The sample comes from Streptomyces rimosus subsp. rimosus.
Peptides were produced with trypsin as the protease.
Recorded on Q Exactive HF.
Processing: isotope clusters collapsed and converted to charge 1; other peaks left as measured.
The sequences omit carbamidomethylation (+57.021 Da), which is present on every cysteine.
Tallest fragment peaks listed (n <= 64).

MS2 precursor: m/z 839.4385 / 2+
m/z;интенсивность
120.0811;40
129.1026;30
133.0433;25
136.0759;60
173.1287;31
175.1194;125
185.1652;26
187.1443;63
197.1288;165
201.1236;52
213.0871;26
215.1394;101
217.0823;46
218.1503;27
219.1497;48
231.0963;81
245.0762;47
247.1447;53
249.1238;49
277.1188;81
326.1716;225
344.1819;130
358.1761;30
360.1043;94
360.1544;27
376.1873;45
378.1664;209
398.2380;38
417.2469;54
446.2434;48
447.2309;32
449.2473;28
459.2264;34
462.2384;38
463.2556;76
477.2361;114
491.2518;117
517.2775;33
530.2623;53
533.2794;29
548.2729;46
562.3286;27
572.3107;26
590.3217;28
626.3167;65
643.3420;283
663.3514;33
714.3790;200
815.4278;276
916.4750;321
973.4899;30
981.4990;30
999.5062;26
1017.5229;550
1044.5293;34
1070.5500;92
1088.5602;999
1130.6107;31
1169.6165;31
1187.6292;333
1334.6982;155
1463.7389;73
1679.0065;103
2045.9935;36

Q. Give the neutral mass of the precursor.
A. 1676.862 Da = 2 × (m/z − 1.00728).

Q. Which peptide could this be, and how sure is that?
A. ITEFVATTTAPELER
How sure: 99%

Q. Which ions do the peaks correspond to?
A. [(175.1194, "y1"), (417.2469, "y3"), (643.3420, "y5"), (714.3790, "y6"), (815.4278, "y7"), (916.4750, "y8"), (1017.5229, "y9"), (1088.5602, "y10"), (1187.6292, "y11"), (1334.6982, "y12"), (1463.7389, "y13"), (215.1394, "b2"), (344.1819, "b3"), (491.2518, "b4"), (590.3217, "b5"), (626.3167, "y5-17"), (999.5062, "y9-18"), (1070.5500, "y10-18"), (1169.6165, "y11-18"), (197.1288, "b2-18"), (326.1716, "b3-18"), (572.3107, "b5-18"), (187.1443, "a2"), (463.2556, "a4"), (562.3286, "a5"), (213.0871, "internal TE-18"), (219.1497, "internal FV-28"), (231.0963, "internal TE"), (247.1447, "internal FV"), (249.1238, "internal EF-28"), (277.1188, "internal EF"), (358.1761, "internal EFV-18"), (360.1544, "internal TEF-18"), (376.1873, "internal EFV"), (378.1664, "internal TEF"), (477.2361, "internal TEFV"), (120.0811, "F immonium")]

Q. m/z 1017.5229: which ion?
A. m/z 1017.5229 is assigned as y9, that is, the last 9 residues (TTTAPELER), charge 1+.